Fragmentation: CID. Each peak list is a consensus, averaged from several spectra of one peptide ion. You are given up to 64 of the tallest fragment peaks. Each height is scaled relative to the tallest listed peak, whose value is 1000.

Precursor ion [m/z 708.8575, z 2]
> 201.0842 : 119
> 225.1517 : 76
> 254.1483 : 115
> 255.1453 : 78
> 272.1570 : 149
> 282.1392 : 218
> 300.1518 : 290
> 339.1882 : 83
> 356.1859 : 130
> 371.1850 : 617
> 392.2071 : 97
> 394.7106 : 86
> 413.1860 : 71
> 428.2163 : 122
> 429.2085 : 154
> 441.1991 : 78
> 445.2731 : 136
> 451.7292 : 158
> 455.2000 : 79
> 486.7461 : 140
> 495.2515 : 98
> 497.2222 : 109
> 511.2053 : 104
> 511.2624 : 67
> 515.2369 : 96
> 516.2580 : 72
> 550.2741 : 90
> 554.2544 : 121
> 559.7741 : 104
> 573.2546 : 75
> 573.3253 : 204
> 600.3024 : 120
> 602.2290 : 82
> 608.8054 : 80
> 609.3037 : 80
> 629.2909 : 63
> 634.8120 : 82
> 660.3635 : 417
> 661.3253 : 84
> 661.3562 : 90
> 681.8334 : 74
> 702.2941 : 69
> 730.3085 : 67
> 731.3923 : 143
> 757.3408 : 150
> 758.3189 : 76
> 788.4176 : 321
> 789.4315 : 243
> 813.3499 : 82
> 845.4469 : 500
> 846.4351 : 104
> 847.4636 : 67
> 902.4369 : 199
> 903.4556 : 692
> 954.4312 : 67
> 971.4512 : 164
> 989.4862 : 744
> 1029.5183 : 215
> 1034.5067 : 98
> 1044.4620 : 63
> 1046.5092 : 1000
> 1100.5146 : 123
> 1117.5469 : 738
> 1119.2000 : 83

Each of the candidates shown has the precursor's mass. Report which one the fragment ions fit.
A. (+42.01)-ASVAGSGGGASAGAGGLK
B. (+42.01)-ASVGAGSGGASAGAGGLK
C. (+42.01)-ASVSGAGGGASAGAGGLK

Option A: (+42.01)-ASVAGSGGGASAGAGGLK.

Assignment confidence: 0.99
Peak annotations: 1046.5092 -> y(14), 989.4862 -> y(13), 1117.5469 -> y(15), 371.1850 -> b(4), 845.4469 -> y(11), 660.3635 -> y(8), 788.4176 -> y(10), 300.1518 -> b(3), 789.4315 -> y(10) 13C, 282.1392 -> b(3)-H2O, 573.3253 -> y(7), 902.4369 -> y(12), 971.4512 -> y(13)-H2O, 451.7292 -> y(12)(2+), 757.3408 -> b(10), 272.1570 -> a(3), 731.3923 -> y(9), 486.7461 -> y(13)-NH3(2+), 445.2731 -> y(5), 1100.5146 -> b(15), 428.2163 -> b(5), 554.2544 -> b(7)-H2O, 600.3024 -> y(16)-NH3(2+), 201.0842 -> b(2), 497.2222 -> b(6)-H2O, 495.2515 -> y(13)(2+), 515.2369 -> b(6), 661.3562 -> y(8) 13C, 550.2741 -> y(15)-H2O(2+), 394.7106 -> y(10)(2+), 608.8054 -> y(16)(2+), 609.3037 -> y(16)(2+) 13C, 954.4312 -> b(13)-H2O, 629.2909 -> b(8)